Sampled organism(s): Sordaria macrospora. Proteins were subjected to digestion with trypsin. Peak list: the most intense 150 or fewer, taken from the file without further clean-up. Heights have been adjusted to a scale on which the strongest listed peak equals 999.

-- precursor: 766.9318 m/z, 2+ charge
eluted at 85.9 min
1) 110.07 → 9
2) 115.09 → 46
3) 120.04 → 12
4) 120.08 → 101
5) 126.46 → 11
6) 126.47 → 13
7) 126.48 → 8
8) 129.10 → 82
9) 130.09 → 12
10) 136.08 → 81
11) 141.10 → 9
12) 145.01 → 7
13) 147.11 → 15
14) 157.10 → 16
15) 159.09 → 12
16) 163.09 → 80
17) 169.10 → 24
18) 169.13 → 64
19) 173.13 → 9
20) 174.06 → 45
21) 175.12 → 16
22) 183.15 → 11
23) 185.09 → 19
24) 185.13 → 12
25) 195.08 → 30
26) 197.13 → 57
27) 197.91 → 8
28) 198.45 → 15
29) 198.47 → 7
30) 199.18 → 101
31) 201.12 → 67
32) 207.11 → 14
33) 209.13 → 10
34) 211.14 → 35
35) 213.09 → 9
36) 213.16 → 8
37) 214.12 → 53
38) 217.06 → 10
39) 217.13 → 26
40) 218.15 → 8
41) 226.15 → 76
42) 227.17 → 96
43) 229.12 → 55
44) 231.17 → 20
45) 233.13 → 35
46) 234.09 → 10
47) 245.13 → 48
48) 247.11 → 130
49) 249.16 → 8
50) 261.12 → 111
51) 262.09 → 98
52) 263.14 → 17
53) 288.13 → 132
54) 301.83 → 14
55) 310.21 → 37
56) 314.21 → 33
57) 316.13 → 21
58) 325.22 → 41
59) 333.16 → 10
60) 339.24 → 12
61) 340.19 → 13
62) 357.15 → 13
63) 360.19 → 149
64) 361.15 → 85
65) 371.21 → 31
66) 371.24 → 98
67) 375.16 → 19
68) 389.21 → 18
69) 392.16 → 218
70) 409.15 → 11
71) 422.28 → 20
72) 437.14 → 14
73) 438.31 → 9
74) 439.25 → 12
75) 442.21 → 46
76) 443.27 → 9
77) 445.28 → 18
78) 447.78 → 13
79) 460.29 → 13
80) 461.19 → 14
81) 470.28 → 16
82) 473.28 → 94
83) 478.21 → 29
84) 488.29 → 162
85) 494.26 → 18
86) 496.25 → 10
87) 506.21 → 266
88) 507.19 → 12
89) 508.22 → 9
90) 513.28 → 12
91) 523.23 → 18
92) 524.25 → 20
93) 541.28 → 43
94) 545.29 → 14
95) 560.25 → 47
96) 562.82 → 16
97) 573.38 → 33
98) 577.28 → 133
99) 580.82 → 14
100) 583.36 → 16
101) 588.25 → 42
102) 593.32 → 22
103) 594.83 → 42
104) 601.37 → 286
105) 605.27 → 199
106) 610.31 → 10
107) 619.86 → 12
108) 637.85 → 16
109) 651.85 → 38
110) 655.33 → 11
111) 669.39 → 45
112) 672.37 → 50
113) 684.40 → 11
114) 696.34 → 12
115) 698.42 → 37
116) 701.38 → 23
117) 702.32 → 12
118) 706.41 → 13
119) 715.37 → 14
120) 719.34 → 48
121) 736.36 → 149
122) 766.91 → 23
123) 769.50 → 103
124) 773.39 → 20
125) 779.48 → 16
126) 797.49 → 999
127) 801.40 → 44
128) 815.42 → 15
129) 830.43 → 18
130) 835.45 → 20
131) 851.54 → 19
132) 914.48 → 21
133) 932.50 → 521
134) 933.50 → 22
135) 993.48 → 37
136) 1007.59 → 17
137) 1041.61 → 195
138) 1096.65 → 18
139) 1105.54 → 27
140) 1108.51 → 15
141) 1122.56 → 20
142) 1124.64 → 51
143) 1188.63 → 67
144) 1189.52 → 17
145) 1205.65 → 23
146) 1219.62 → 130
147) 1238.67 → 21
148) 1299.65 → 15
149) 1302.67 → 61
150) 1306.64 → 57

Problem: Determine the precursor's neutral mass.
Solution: 1531.849 Da, calculated as (m/z − 1.00728) × 2.

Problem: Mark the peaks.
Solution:
y2 +VL 231.17
y6 736.36
y7 +V 835.45
y8 +P 932.50
b2 +KP 226.15
b3 +Y 389.21
b4 +V 488.29
b5 +L 601.37
b6 +P 698.42
b7 +V 797.49
b8²⁺ +P 447.78
b9 +F 1041.61
b10 +M[Oxidation] 1188.63
b10²⁺ 594.83
b11 +N 1302.67
b11²⁺ 651.85
b12²⁺ +V 701.38
y2-H2O 213.16
y6-CH4SO 672.37
y6-NH3 719.34
b2-NH3 209.13
b3-H2O 371.21
b4-H2O 470.28
b5-H2O 583.36
b7-H2O 779.48
b8-NH3²⁺ 439.25
a4 460.29
a5 573.38
a7 769.50
int. PV-CO 169.13
int. LP-CO 183.15
int. PV 197.13
int. LP 211.14
int. NV 214.12
int. PF-CO 217.13
int. PY-CO 233.13
int. M[Oxidation]N-CO 234.09
int. PF 245.13
int. PY 261.12
int. M[Oxidation]N 262.09
int. YV 263.14
int. VLP 310.21
int. PYV 360.19
int. M[Oxidation]NV 361.15
int. PFM[Oxidation] 392.16
int. PYVL 473.28
int. PFM[Oxidation]N 506.21
int. FM[Oxidation]NV 508.22
int. PFM[Oxidation]NV 605.27
Imm-F 120.08
Imm-Y 136.08

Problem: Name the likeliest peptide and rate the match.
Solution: KPYVLPVPFM[Oxidation]NVL (99%)

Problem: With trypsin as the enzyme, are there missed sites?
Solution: None.

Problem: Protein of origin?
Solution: Enolase (SMACR_00379, A0A8S8ZQ61), residues 142 to 154.

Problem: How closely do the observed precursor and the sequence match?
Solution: From the calculated m/z, 766.9309, an error of +1.2 ppm follows.